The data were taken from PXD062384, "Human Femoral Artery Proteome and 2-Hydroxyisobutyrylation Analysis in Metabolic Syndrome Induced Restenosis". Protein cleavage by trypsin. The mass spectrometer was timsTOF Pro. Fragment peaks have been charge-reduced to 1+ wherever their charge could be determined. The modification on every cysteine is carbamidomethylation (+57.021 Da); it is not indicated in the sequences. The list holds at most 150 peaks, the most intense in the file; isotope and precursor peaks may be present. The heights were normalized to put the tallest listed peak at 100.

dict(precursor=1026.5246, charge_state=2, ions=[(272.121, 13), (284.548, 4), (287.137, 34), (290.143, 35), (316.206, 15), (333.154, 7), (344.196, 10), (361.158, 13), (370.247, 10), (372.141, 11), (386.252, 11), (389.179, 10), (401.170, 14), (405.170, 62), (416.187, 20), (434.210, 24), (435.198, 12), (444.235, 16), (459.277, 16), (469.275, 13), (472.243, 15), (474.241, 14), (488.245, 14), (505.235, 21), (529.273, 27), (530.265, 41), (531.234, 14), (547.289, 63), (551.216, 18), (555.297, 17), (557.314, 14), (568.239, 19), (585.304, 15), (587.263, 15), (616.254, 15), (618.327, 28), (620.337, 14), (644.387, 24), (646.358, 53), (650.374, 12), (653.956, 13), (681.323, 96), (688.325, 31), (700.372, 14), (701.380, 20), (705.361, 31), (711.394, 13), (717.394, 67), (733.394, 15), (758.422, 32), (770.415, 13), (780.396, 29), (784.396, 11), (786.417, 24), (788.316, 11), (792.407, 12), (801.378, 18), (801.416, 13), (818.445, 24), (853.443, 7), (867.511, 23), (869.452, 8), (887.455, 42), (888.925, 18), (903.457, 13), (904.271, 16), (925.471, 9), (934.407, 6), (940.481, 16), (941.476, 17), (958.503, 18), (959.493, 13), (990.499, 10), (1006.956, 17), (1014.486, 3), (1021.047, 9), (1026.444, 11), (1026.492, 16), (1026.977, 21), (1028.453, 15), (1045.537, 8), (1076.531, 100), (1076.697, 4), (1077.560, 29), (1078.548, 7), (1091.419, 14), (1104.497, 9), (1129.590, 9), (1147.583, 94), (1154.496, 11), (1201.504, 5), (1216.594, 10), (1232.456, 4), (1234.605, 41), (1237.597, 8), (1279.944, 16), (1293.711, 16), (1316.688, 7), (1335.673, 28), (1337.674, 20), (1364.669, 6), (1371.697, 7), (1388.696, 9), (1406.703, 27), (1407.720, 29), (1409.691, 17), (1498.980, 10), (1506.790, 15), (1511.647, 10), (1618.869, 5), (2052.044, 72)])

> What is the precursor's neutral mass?
The value is 2051.035 Da, the product of (m/z − 1.00728) and 2.

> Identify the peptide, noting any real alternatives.
TNAFLVATSAPQAVLYN(+0.98)DR, probability 99%

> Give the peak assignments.
290.143 y_2 +DR; 405.170 y_3 +N(+0.98); 568.239 y_4 +Y; 681.323 y_5 +L; 780.396 y_6 +V; 1076.531 y_9 +PQA; 1147.583 y_10 +A; 1234.605 y_11 +S; 1335.673 y_12 +T; 1406.703 y_13 +A; 1618.869 y_15 +LV; 287.137 b_3 +TNA; 434.210 b_4 +F; 547.289 b_5 +L; 646.358 b_6 +V; 717.394 b_7 +A; 818.445 b_8 +T; 551.216 y_4-NH3; 1129.590 y_10-H2O; 1216.594 y_11-H2O; 1388.696 y_13-H2O; 416.187 b_4-H2O; 529.273 b_5-H2O; 530.265 b_5-NH3; 700.372 b_7-NH3; 801.416 b_8-NH3; 887.455 b_9-H2O; 958.503 b_10-H2O; 959.493 b_10-NH3; 2052.044 parent

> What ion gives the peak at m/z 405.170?
The peak at m/z 405.170 is the ion y_3, which here means the last 3 residues (NDR), charge 1+.

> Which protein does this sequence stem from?
cGMP-inhibited 3',5'-cyclic phosphodiesterase 3A (PDE3A, Q14432), residues 844 to 862.